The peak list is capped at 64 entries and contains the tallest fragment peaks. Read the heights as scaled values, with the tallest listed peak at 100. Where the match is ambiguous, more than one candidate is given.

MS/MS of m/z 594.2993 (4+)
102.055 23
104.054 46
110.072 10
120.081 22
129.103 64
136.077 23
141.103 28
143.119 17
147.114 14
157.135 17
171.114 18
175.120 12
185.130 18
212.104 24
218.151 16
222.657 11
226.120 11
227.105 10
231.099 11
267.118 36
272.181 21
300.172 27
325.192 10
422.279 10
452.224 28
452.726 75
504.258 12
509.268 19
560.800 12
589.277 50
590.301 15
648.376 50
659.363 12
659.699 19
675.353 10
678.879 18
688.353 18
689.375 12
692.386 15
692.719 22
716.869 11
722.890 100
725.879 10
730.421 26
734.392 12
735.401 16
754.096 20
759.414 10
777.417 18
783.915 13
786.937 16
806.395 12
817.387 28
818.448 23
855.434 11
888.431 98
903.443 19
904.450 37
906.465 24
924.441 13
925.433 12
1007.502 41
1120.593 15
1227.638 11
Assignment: MYEKLAGMTGTALTEEPEFKK
P(correct): 99%
Also possible: n/a
Formula: C105H168N24O34S2
Monoisotopic mass: 2373.1596 Da
Matched intensity: 33%
Cleavages seen: 10 of 20
From protein: Protein translocase subunit SecA (secA, A0ABM9R9V2)
Position in protein: 365-385
Neutral mass: 2373.168 Da
Residues whose order the peaks leave open: M1-L5, A6-M8, G10-A12, P17-E18, F19-K20
Explained peaks:
- 102.055: imm. E
- 104.054: imm. M
- 120.081: imm. F
- 129.103: y1-H2O
- 136.077: imm. Y
- 147.114: y1
- 267.118: a2
- 422.279: y3
- 504.258: y8++
- 560.800: y9++
- 648.376: y5
- 675.353: y12++
- 716.869: y13-H2O++
- 725.879: y13++
- 759.414: y6-H2O
- 777.417: y6
- 855.434: y16++
- 903.443: b17-H2O++
- 906.465: y7
- 924.441: b8
- 1007.502: y8
- 1120.593: y9
Probably co-isolated: IWAEVPMGER, 2+, precursor 594.30. Ions: y1 175.120, b2 300.172, y5 589.277, y6 688.353, y7 817.387, y8 888.431

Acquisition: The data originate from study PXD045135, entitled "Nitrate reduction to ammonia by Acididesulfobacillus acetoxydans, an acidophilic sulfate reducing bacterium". Sample from Acididesulfobacillus acetoxydans. Sample conditions: strain: DSM 29876; material: cells; medium: anoxic basal medium with glycerol and yeast extract; time: mid-exponential phase; treatment: nitrate as electron acceptor (20 mM nitrate). Proteins were subjected to digestion with trypsin. Acquired on Orbitrap Exploris 480 with HCD.